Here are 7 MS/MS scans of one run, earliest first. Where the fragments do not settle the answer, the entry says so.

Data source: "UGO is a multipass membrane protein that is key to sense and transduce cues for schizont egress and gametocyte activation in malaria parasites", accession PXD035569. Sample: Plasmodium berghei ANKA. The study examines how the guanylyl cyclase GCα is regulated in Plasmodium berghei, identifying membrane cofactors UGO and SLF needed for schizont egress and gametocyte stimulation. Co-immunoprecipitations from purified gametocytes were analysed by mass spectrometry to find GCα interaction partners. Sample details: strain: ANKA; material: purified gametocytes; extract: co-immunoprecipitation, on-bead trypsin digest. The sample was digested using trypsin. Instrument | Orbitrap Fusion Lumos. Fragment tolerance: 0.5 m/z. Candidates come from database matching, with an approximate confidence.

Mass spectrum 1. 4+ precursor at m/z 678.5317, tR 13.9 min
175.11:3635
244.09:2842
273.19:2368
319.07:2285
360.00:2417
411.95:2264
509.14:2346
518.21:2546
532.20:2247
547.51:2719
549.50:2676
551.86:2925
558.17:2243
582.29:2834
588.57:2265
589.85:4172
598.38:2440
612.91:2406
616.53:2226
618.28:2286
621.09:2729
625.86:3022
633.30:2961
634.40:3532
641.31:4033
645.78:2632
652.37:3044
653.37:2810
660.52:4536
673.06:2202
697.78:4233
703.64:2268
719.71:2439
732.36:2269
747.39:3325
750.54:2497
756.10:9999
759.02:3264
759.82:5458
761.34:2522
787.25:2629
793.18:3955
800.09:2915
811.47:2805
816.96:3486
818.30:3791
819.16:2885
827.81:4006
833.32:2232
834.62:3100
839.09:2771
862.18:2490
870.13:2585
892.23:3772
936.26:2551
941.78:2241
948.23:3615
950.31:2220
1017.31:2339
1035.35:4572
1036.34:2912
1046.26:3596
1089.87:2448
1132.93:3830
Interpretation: SSSGQSSGYSQ[+0.9840]HGSGSGHSSGYGQHGSR
Estimated confidence: 0.75
Also possible: nothing close
Annotated peaks:
641.31  y6
948.23  y9
1035.35  y10
518.21  y10(2+)
759.82  y16(2+)
827.81  y17(2+)
892.23  y18(2+)
936.26  y19(2+)
1046.26  y21(2+)
1089.87  y22(2+)
1132.93  y23(2+)
839.09  b18(2+)
761.34  b17-H2O(2+)
175.11  y1 or b2
244.09  b3-H2O or y2-H2O
319.07  y3 or b4
1036.34  y10 13C

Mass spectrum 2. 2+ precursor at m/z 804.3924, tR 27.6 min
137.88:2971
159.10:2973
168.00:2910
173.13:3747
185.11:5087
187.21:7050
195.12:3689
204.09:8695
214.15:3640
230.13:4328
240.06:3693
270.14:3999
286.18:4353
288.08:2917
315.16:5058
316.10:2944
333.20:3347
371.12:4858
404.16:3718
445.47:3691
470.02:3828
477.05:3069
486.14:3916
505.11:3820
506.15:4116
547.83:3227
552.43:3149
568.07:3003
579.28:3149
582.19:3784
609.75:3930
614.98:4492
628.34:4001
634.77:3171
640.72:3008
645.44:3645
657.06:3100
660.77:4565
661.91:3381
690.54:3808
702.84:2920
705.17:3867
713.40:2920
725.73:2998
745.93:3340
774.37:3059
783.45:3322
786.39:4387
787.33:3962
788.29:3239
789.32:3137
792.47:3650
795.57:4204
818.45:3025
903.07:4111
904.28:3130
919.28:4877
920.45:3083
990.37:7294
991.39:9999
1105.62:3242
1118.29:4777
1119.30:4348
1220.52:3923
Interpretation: GETTTKAVDAETAEK[+57.0215]
Estimated confidence: 0.60
Also possible: GETTTKAVDAETAE[+57.0215]K (confidence 0.15)
Annotated peaks for the first candidate:
204.09  y1
333.20  y2
404.16  y3
505.11  y4
705.17  y6
919.28  y8
990.37  y9
1118.29  y10
660.77  y12(2+)
288.08  b3
159.10  a2
795.57  precursor-H2O(2+)
920.45  y8 13C

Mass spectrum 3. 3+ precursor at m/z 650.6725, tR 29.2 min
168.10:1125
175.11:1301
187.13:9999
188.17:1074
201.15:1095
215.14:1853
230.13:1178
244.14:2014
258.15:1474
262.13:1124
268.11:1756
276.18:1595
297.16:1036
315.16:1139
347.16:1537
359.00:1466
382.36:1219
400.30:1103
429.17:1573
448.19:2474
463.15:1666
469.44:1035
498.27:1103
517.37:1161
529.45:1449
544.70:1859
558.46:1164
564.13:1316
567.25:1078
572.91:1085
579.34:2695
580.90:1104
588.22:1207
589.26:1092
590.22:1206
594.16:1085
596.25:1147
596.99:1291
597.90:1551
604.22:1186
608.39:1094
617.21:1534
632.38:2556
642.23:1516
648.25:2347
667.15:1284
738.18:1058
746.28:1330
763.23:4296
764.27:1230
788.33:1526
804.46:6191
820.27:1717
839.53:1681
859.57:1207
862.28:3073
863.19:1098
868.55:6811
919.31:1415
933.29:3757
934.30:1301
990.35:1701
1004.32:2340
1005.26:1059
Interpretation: TLKGE[+57.0215]TTTKAVDAETAEK
Estimated confidence: 0.50
Also possible: TLKGETTTK[+57.0215]AVDAETAEK (confidence 0.15)
Annotated peaks for the first candidate:
276.18  y2
347.16  y3
448.19  y4
648.25  y6
763.23  y7
862.28  y8
933.29  y9
632.38  y12(2+)
804.46  y15(2+)
868.55  y16(2+)
215.14  b2
788.33  b7
544.70  b10(2+)
746.28  y7-NH3
187.13  a2
315.16  a3
764.27  y7 13C
863.19  y8 13C
934.30  y9 13C

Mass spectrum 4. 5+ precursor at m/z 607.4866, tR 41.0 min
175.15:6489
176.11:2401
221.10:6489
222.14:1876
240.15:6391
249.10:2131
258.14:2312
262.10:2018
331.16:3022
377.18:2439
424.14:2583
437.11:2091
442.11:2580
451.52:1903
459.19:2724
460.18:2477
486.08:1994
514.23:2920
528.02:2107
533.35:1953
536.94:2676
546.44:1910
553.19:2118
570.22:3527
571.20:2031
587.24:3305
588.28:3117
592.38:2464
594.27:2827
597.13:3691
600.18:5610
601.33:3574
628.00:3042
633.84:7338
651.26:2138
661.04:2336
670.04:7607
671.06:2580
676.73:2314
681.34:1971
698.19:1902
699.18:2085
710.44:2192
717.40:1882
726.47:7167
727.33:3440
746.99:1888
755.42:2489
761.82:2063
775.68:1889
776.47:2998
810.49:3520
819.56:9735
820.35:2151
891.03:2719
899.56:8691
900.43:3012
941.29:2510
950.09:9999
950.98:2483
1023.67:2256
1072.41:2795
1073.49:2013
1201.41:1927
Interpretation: KSNWEAGNTFTC[+57.0215]SVLHEGLHNHHTEK
Estimated confidence: 0.99
Also possible: nothing close
Annotated peaks:
377.18  y3
514.23  y4
651.26  y5
1072.41  y9
536.94  y9(2+)
1201.41  y10
670.04  y11(2+)
726.47  y12(2+)
819.56  y14(2+)
899.56  y15(2+)
600.18  y15(3+)
950.09  y16(2+)
633.84  y16(3+)
1023.67  y17(2+)
755.42  b7-H2O
699.18  b12(2+) or b6-NH3
1073.49  y9 13C

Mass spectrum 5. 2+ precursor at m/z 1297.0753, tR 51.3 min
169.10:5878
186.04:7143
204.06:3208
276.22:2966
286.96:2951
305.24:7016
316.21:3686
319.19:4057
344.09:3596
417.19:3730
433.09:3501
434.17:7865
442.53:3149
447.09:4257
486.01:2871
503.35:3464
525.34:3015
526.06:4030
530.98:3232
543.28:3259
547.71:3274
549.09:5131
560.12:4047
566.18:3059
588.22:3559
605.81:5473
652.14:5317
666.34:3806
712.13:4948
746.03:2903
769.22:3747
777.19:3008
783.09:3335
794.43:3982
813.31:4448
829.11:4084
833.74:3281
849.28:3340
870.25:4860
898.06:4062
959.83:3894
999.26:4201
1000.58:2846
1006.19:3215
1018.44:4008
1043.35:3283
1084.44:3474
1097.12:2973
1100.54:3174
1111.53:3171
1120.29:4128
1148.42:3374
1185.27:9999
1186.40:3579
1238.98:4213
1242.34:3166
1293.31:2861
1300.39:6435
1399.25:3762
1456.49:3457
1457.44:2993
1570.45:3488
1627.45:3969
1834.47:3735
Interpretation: VFKQYAND[+57.0215]NGVDGEWTYDDATK
Estimated confidence: 0.30
Also possible: VFK[+57.0215]QYANDNGVDGEWTYDDATK (confidence 0.25); [+57.0215]-VFKQYANDNGVDGEWTYDDATK (confidence 0.10)
Annotated peaks for the first candidate:
319.19  y3
434.17  y4
549.09  y5
712.13  y6
813.31  y7
999.26  y8
1185.27  y10
1300.39  y11
1399.25  y12
1456.49  y13
1570.45  y14
503.35  b4
666.34  b5
1293.31  b11
486.01  b4-NH3
1120.29  b9-NH3
1186.40  y10 13C
1457.44  y13 13C

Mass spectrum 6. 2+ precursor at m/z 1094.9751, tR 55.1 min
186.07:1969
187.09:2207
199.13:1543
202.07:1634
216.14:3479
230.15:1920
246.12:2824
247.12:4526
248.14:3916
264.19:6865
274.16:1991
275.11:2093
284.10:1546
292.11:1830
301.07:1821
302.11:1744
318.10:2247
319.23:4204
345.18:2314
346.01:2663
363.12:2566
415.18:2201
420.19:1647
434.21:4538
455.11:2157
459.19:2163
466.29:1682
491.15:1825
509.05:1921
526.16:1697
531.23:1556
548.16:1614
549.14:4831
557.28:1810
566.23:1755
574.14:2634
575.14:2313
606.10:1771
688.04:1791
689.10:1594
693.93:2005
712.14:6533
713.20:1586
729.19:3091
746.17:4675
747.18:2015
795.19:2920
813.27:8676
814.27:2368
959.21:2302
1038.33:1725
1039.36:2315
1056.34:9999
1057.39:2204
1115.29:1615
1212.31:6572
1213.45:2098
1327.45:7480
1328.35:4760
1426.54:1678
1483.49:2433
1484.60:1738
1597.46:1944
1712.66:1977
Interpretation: unknown

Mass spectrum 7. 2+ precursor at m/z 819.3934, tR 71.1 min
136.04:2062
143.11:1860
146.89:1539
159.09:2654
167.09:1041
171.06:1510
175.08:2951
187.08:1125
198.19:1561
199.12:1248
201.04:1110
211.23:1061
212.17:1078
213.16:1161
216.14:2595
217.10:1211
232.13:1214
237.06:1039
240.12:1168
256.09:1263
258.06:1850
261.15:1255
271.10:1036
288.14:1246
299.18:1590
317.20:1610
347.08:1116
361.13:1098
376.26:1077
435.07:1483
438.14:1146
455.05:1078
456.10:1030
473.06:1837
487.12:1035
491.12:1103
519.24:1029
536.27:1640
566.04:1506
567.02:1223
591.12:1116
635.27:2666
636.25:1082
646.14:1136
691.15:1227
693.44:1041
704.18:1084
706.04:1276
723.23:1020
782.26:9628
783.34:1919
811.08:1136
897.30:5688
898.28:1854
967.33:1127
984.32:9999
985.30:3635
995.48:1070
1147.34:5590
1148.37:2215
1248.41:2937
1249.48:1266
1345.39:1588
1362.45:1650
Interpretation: SSTNTYSN[+0.9840]FVTFIR
Estimated confidence: 0.95
Also possible: nothing close
Annotated peaks:
288.14  y2
435.07  y3
536.27  y4
635.27  y5
782.26  y6
897.30  y7
984.32  y8
1147.34  y9
1248.41  y10
1362.45  y11
491.12  b5
967.33  y8-NH3
473.06  b5-H2O
146.89  a2
175.08  y1 or b2
136.04  Imm-Y
636.25  y5 13C
783.34  y6 13C
898.28  y7 13C
985.30  y8 13C
1148.37  y9 13C
1249.48  y10 13C